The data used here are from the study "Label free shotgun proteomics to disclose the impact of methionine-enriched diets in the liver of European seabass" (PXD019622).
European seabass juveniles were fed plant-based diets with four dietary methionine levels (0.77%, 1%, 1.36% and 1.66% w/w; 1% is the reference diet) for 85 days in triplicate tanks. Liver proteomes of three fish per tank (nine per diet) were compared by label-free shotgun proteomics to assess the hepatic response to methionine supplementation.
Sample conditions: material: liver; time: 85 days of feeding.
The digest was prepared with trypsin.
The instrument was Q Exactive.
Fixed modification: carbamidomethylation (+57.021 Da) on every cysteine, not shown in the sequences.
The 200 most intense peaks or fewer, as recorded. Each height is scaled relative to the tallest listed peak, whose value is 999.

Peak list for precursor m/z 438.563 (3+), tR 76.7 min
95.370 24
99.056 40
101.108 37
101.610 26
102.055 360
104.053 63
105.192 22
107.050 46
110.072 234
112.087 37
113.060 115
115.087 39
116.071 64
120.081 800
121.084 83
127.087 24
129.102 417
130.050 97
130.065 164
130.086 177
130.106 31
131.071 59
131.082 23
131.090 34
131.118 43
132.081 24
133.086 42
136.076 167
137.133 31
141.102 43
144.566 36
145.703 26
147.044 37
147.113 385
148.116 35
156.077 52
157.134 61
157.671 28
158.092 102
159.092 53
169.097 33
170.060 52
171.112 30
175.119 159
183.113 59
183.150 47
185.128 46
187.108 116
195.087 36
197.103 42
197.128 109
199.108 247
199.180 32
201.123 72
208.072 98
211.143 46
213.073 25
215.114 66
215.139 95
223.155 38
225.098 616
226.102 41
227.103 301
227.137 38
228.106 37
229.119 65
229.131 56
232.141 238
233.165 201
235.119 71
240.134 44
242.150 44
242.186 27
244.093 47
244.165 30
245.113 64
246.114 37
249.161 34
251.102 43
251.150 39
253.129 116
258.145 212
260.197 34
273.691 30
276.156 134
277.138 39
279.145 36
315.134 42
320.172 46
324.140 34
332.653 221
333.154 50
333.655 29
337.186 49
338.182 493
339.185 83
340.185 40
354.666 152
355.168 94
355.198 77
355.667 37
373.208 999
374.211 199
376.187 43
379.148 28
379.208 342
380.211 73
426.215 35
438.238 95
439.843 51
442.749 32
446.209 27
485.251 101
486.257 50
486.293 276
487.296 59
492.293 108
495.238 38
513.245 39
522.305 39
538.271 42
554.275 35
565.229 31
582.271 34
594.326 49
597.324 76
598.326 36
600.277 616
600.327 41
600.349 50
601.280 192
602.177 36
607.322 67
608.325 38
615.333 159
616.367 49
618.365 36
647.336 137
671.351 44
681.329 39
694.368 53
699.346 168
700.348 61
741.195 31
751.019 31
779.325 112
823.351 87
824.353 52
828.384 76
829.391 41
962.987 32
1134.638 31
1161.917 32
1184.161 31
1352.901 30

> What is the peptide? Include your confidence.
SHLFDVELPEK - almost certain

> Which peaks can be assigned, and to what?
373.21 → y3
120.08 → imm F
225.10 → b2
600.28 → b5
338.18 → b3
129.10 → y1-H2O
147.11 → y1
102.06 → imm E
227.10 → internal PE
486.29 → y4
199.11 → internal PE-CO
110.07 → imm H
258.15 → y2-H2O
374.21 → y3 13C
601.28 → b5 13C
130.09 → y1-NH3
699.35 → b6
615.33 → y5
276.16 → y2
187.11 → y3^2
485.25 → b4
339.19 → b3 13C
121.08 → imm F 13C
355.20 → y3-H2O
597.32 → y5-H2O
828.38 → b7
201.12 → internal VE-CO
229.12 → internal VE
700.35 → b6 13C
487.30 → y4 13C
486.26 → b4 13C
183.15 → internal LP-CO
211.14 → internal LP
320.17 → b3-H2O
671.35 → a6
376.19 → internal LFD
197.10 → a2
226.10 → b2 13C
829.39 → b7 13C
340.19 → internal ELP
513.25 → internal HLFD
251.15 → internal HL
681.33 → b6-H2O
223.16 → internal HL-CO
228.11 → internal PE 13C
101.11 → imm K
598.33 → y5-H2O 13C
148.12 → y1 13C
582.27 → b5-H2O

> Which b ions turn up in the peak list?
b2, b3, b4, b5, b6 and b7.